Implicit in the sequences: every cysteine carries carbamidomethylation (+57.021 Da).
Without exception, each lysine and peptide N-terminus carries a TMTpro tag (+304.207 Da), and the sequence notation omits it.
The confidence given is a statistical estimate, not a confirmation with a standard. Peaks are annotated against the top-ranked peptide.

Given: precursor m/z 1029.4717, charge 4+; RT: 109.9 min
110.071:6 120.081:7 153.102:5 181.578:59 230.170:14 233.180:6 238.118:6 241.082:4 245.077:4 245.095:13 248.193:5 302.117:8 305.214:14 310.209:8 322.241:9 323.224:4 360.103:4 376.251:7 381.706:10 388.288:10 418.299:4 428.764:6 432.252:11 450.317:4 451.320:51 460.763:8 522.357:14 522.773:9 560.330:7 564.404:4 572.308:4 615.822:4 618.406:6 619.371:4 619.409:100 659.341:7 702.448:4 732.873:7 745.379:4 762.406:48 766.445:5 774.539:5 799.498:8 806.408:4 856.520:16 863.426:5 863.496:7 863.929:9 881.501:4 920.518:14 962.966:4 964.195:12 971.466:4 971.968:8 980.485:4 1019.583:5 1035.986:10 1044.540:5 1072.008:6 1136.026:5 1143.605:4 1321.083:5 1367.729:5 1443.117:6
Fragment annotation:
y1: 451.32
y2: 522.36
y3: 619.41
y3++: 310.21
y4: 766.45
y5: 863.50
y5++: 432.25
y6: 920.52
y6++: 460.76
y7: 1019.58
y23++: 1443.12
b4: 762.41
b4++: 381.71
b7: 1044.54
b7++: 522.77
b8: 1143.61
b8++: 572.31
b9++: 615.82
b10++: 659.34
b11++: 732.87
b12++: 806.41
b13++: 863.43
b15++: 971.47
b16++: 1035.99
b18++: 1136.03
y4-CH4SO: 702.45
y5-CH4SO: 799.50
y6-CH4SO: 856.52
y6-CH4SO++: 428.76
b4-NH3: 745.38
b22-H3PO4++: 1321.08
int. ED: 245.08
int. PM[+15.9949]: 245.10
int. GPM[+15.9949]: 302.12
int. DED: 360.10
immonium F: 120.08
cleaved tag: 305.21
b13++ 13C: 863.93
b15++ 13C: 971.97
Possible sequences:
- GREDPGQVSSFFNSEEAES[+79.9663]GEDEDIVGPM[+15.9949]PAK (99%)
PTMs: phosphorylation on S19 and oxidation on M29 | Monoisotopic mass: 4113.8648 Da | Precursor mass error: -1.7 ppm | Matched intensity: 70% | Cleavages seen: 18 of 31 | Protein match: GPALPP motifs-containing protein 1 (Gpalpp1, Q69ZC8) | Protein's organism: Mus musculus | Precursor neutral mass: 4113.858 Da | Stretches of unproven order: G1-D4, P5-Q7, S14-E15, A17-E18, S19-I25

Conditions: Sample source (organism): Mus musculus. Digestion was done with trypsin. Which instrument and fragmentation? Orbitrap Eclipse and HCD.